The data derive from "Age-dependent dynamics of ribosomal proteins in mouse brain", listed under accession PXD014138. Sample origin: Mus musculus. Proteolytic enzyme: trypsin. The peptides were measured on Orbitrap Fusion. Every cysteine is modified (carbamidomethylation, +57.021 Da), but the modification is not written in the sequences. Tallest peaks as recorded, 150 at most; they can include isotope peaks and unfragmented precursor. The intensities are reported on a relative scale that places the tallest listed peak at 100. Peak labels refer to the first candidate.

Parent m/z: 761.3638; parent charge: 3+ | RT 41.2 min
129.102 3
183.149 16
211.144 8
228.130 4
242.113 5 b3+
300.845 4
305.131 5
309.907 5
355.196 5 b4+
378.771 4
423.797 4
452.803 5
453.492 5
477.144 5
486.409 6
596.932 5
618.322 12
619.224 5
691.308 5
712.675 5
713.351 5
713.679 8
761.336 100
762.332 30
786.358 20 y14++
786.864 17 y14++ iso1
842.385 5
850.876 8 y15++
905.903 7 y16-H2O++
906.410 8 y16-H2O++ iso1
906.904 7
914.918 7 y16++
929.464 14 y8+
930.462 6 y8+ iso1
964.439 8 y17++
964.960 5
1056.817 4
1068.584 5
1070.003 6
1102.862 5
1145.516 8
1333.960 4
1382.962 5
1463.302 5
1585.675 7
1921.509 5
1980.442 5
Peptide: GSPIVQEPEEASEPKEESSPR
Confidence: fairly confident
Runners-up: none
Calculated monoisotopic mass: 2281.0710 Da
Mass error: -0.6 ppm
Bond coverage: 6 of 20
Source protein: Ankyrin-2 (Ank2, Q8C8R3)
Position in protein: 3763-3783
Observed mass: 2281.070 Da
Order taken from the database: G1-P3, P8-E13, P14-R21